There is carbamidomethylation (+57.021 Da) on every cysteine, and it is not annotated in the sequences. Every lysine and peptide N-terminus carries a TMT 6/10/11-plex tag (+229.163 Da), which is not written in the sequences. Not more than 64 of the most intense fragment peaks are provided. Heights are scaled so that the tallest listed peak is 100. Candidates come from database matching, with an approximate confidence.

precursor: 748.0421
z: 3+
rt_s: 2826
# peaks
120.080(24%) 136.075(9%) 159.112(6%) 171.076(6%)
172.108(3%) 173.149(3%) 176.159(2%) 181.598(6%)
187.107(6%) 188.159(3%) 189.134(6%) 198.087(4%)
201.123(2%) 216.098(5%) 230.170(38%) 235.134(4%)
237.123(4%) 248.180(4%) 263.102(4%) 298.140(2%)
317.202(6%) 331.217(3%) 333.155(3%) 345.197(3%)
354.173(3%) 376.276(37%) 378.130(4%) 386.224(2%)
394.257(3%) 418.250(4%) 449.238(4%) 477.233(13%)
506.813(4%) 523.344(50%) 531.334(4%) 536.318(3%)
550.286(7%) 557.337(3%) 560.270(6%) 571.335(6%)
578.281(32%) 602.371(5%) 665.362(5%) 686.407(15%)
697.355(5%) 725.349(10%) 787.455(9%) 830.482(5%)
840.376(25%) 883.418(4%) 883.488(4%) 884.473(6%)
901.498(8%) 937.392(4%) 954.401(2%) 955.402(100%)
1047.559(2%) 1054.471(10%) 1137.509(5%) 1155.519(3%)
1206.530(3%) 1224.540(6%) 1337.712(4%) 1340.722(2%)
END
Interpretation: SCTFDDVTSVNTYFK, probability 99%
Modified residues: only the fixed ones
Molecular formula: C94[13C]8H154N20[15N]2O32S
Precursor error: +0.7 ppm
Matched intensity: 80%
Cleavages seen: 13 of 14
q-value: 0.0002
Source protein: Synaptic vesicle glycoprotein 2C (Sv2c, Q9Z2I6)
Protein positions: 519-533
Precursor neutral mass: 2241.104 Da
Order not shown by the fragments: S9-V10
Labelled peaks:
120.08,immonium F
136.08,immonium Y
159.11,SV-CO internal
187.11,SV internal
198.09,NT-H2O internal
201.12,VT internal
216.10,NT internal
230.17,whole tag
263.10,FD internal
317.20,b1
376.28,y1
378.13,FDD internal
449.24,a2
477.23,b2
523.34,y2
550.29,a3
560.27,b3-H2O
578.28,b3
686.41,y3
697.36,a4
725.35,b4
787.46,y4
840.38,b5
883.49,y5-H2O
884.47,y5-NH3
901.50,y5
937.39,b6-H2O
955.40,b6
1054.47,b7
1137.51,b8-H2O
1155.52,b8
1224.54,b9-H2O

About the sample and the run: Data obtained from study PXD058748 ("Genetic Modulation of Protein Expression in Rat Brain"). Sample organism: Rattus norvegicus. Sample details: material: whole brain. Peptides were generated by digestion with trypsin. Run on Orbitrap Fusion, fragmented with HCD.